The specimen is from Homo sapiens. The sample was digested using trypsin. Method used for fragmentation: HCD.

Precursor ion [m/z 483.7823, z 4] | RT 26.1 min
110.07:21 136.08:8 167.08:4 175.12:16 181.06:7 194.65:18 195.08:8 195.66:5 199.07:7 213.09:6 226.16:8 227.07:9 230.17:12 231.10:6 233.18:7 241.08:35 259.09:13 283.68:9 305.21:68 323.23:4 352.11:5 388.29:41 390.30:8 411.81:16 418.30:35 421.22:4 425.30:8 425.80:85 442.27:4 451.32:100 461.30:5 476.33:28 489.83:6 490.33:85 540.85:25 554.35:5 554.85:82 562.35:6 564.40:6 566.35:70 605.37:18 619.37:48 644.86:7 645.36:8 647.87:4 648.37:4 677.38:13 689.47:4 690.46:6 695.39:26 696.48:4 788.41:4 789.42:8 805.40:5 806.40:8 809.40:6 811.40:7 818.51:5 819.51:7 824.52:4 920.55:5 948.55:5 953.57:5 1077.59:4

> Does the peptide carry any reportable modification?
Yes, the peptide carries a TMTpro tag on the N-terminus, a TMTpro tag on K2 and a TMTpro tag on K8.

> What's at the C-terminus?
Lysine, i.e. K.

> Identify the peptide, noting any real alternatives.
(tmtpro)-LK(tmtpro)EEEEDK(tmtpro)
Match probability: 99%
Other possibilities: n/a

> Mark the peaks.
y(1)^2 = 226.16; EE-CO internal = 231.10; EE-H2O internal = 241.08; EE internal = 259.09; y(2)^2 = 283.68; whole tag = 305.21; a(1) = 390.30; b(1) = 418.30; b(2)^2 = 425.80; y(1) = 451.32; b(3)^2 = 490.33; b(4)^2 = 554.85; K(tmtpro)E internal = 562.35; y(2) = 566.35; b(5)^2 = 619.37; y(3)-H2O = 677.38; y(3) = 695.39

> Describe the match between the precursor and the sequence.
The m/z should be 483.7831 in theory, so the error is -1.7 ppm.